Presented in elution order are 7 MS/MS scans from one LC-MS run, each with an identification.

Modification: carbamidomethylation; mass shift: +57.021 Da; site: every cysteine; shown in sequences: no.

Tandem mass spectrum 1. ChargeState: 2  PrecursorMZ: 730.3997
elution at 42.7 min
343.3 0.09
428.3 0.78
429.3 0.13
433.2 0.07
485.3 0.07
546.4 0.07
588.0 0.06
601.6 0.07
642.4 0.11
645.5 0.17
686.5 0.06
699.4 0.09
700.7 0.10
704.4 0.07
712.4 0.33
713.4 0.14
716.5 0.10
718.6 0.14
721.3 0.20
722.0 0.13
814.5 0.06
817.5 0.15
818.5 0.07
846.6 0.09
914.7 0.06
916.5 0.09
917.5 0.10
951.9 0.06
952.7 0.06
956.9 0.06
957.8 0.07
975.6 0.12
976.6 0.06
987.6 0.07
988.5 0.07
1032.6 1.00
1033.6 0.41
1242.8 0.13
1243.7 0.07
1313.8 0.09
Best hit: GISNIEFRDPIAK
ID confidence: 99%
Competing matches: nothing close
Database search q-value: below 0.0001 | From protein: Glycosyltransferase, group 1 family protein (H641_03727, U1GGB8) | Position in protein: 672-684
Ion assignments:
428.3  y4+
429.3  y4+ iso1
485.3  b5+
645.5  y11++
699.4  y6+
721.3  precursor-H2O++
846.6  y7+
917.5  b8+
975.6  y8+
976.6  y8+ iso1
1032.6  b9+
1033.6  b9+ iso1
1242.8  b11+
1243.7  b11+ iso1
1313.8  b12+

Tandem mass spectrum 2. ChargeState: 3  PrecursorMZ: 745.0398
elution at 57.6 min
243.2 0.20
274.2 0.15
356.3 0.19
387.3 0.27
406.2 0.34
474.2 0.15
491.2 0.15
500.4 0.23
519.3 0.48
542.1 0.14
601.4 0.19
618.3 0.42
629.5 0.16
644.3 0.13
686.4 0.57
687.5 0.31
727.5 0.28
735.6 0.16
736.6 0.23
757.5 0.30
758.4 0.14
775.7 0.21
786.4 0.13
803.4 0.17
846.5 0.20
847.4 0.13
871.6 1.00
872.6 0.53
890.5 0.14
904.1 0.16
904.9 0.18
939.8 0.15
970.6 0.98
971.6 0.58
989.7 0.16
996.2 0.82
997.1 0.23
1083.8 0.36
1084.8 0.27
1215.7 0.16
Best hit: IELADAAYFEGNTHIYLHR
ID confidence: 90%
Competing matches: nothing close
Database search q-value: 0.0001 | From protein: Elongation factor Ts (tsf, U1F3E8) | Position in protein: 132-150
Ion assignments:
243.2  b2+
356.3  b3+
542.1  b5+
775.7  y12++
846.5  y14++
904.1  y15++
904.9  b16++
939.8  y16++
996.2  y17++

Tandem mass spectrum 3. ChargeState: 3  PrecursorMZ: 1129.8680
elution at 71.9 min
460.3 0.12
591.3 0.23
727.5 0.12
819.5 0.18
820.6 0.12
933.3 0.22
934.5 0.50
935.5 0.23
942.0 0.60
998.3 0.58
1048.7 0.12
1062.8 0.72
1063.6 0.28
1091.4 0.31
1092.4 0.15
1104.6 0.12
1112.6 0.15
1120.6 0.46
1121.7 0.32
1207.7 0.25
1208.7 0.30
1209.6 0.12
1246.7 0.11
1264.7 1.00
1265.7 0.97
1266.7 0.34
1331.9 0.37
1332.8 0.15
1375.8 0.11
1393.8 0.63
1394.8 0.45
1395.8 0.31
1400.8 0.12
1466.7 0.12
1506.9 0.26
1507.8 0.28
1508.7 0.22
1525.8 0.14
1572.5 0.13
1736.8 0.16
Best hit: IVQESGLPHHTSSMFTEIEGSWDEVMDVVK
ID confidence: 90%
Competing matches: nothing close
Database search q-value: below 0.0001 | From protein: Thiamine-binding protein domain-containing protein (H641_03837, U1FD88) | Position in protein: 31-60
Ion assignments:
460.3  y4+
591.3  y5+
727.5  b7+
819.5  y7+
934.5  y8+
935.5  y8+ iso1
998.3  b18++
1062.8  b19++
1091.4  b20++
1120.6  y9+
1121.7  y9+ iso1
1207.7  y10+
1246.7  y11-H2O+
1264.7  y11+
1265.7  y11+ iso1
1393.8  y12+
1394.8  y12+ iso1
1506.9  y13+
1507.8  y13+ iso1
1736.8  y15+

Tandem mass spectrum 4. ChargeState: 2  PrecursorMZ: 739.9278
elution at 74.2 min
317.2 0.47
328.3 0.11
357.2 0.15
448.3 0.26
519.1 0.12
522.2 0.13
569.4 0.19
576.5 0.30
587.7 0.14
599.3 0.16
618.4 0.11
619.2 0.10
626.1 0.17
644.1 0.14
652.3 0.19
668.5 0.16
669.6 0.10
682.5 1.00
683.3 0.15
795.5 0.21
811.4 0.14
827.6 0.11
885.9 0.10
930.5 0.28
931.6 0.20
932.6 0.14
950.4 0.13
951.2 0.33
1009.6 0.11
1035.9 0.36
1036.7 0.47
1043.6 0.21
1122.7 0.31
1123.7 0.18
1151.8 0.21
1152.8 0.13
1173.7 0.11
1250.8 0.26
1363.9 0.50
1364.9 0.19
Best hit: LDVPAGVDIEIKLP
ID confidence: 99%
Competing matches: nothing close
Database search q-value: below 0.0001 | From protein: Small ribosomal subunit protein uS10 (rpsJ, U1G9X5) | Position in protein: 90-103
Ion assignments:
328.3  b3+
357.2  y3+
576.5  y11++
599.3  y5+
626.1  y12++ or b12++
652.3  b7+
682.5  b13++
827.6  y7+
1009.6  b10+
1122.7  b11+
1123.7  b11+ iso1
1151.8  y11+
1152.8  y11+ iso1
1250.8  y12+ or b12+
1363.9  b13+
1364.9  b13+ iso1

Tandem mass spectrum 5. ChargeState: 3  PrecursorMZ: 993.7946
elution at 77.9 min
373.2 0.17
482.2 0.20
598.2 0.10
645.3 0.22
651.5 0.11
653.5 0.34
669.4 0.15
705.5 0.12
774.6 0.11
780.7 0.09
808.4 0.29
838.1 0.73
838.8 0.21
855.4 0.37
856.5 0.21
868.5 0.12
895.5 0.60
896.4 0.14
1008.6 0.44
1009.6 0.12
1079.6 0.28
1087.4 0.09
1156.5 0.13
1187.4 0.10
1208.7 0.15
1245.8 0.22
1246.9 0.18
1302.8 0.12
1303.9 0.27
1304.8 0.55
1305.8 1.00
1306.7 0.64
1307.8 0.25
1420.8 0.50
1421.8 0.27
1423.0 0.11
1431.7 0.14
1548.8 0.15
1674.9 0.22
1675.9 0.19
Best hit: LSGDPQAWKDFWQDPEALSYYFMGK
ID confidence: 99%
Competing matches: nothing close
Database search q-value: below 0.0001 | From protein: Methionine--tRNA ligase (metG, U1EWJ4) | Position in protein: 273-297
Ion assignments:
373.2  b4+
482.2  y4+
598.2  b6+
645.3  y5+
651.5  b7-H2O+
653.5  y11++
669.4  b7+
780.7  b13++
808.4  y6+
838.1  b14++
855.4  b8+
856.5  b8+ iso1
895.5  y7+
896.4  y7+ iso1
1008.6  y8+
1009.6  y8+ iso1
1079.6  y9+
1156.5  y18++
1208.7  y10+
1305.8  y11+
1306.7  y11+ iso1
1420.8  y12+
1421.8  y12+ iso1
1431.7  b12+
1548.8  y13+
1674.9  b14+
1675.9  b14+ iso1

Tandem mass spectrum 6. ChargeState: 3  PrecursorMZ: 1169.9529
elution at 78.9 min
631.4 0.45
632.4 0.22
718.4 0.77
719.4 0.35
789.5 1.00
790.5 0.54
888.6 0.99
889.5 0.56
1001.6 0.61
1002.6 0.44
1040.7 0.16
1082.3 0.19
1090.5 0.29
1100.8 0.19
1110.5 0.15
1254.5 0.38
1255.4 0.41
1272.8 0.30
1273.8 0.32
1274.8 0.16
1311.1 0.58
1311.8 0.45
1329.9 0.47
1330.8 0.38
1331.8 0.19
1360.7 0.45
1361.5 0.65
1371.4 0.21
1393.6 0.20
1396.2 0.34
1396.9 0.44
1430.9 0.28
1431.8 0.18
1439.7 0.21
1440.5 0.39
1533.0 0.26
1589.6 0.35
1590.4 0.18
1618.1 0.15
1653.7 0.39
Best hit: VVVPTTEAMHTLGEVLASELTGGDVIVASGELGAGK
ID confidence: 90%
Competing matches: nothing close
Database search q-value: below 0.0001 | From protein: tRNA threonylcarbamoyladenosine biosynthesis protein TsaE (H641_06093, U1EX81) | Position in protein: 237-272
Ion assignments:
631.4  y7+
632.4  y7+ iso1
718.4  y8+
719.4  y8+ iso1
789.5  y9+
790.5  y9+ iso1
888.6  y10+
889.5  y10+ iso1
1001.6  y11+
1002.6  y11+ iso1
1090.5  b21++
1100.8  y12+
1254.5  b25++
1272.8  y14+
1311.1  b26++
1329.9  y15+
1330.8  y15+ iso1
1360.7  b27++
1396.2  b28++
1430.9  y16+
1431.8  y16+ iso1
1439.7  b29++

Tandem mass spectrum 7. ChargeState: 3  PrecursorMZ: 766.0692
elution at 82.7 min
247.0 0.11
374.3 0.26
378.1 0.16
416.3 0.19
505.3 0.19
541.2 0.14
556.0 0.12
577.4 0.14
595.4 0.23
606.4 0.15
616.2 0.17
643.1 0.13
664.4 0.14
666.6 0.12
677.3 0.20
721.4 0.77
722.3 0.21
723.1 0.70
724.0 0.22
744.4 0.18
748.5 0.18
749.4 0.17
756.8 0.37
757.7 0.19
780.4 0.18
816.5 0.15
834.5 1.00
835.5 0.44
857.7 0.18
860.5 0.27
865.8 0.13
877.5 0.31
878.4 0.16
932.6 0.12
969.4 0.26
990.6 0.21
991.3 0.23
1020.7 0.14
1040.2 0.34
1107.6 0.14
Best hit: VFLGMNVVDTLSSVLDTMGVAK
ID confidence: 90%
Competing matches: nothing close
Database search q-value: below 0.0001
Ion assignments:
374.3  y4+
505.3  y5+
595.4  b11++
606.4  y6+
721.4  y7+
722.3  y7+ iso1
723.1  b14-H2O++
744.4  b7-NH3+
816.5  y8-H2O+
834.5  y8+
835.5  y8+ iso1
860.5  b8+
969.4  y19++
990.6  b19++
1020.7  y10+
1040.2  b20++
1107.6  y11+

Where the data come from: Species of origin: Cutibacterium granulosum DSM 20700. Proteins were digested with trypsin. Recorded with CID fragmentation (instrument: Orbitrap Fusion Lumos). Fragments were measured at unit resolution, so match them within 0.5 m/z.